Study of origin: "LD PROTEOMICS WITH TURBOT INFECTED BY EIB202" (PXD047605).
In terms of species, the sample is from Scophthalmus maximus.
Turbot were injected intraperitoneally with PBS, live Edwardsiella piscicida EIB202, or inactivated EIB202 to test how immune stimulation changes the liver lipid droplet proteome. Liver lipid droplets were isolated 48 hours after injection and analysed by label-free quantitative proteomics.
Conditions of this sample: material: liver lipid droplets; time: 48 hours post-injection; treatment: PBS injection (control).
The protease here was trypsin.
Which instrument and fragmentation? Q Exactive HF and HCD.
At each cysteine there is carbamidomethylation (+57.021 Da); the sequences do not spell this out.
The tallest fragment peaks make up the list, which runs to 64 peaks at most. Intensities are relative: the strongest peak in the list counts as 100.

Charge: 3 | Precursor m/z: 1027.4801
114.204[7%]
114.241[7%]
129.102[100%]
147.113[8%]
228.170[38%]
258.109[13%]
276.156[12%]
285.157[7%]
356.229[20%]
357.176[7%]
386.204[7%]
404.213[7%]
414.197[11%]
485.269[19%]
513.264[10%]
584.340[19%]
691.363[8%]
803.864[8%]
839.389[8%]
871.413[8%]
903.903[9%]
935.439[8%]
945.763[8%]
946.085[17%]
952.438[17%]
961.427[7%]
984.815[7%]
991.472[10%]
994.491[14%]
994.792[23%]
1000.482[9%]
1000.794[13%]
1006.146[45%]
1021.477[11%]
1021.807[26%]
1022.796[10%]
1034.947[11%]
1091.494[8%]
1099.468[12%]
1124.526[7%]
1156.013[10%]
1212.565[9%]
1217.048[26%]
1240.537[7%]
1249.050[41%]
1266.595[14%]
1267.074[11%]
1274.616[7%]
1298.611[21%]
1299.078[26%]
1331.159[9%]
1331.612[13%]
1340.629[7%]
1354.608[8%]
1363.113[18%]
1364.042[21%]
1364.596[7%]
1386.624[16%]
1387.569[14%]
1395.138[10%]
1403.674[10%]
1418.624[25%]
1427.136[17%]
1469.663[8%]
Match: VKQEVGEELFDEAHEQLM[Oxidation]NM[Oxidation]SSLQEK
ID confidence: 99%
Mods: oxidation on M18 and oxidation on M20
Elemental formula: C129H206N34O49S2
Theoretical neutral mass: 3079.4114 Da
Precursor error: +2.3 ppm
Backbone bonds with an ion: 20 of 25
Residues the ladder does not order: V1-K2, G6-E7, N19-M20, S21-L23
Ion assignments:
y1 147.113
y2 276.156
y3 404.213
y6 691.363
y8 952.438
y9 1099.468
y10 1212.565
y11 1340.629
y12 1469.663
y13²⁺ 803.864
y14²⁺ 839.389
y15²⁺ 903.903
y16²⁺ 961.427
y17²⁺ 1034.947
y18²⁺ 1091.494
y19²⁺ 1156.013
y21²⁺ 1249.050
y23²⁺ 1363.113
y24²⁺ 1427.136
b2 228.170
b3 356.229
b4 485.269
b5 584.340
b11 1274.616
b12 1403.674
b17²⁺ 991.472
y1-H2O 129.102
y3-H2O 386.204
y21-CH4SO²⁺ 1217.048
y21-NH3²⁺ 1240.537
y23-NH3²⁺ 1354.608
y24-CH4SO²⁺ 1395.138
y24-NH3²⁺ 1418.624
b12-NH3 1386.624
prec-CH4SO³⁺ 1006.146
prec-H2O³⁺ 1021.477
prec-NH3³⁺ 1021.807
internal-QE 258.109
internal-QEV 357.176
internal-QEVG 414.197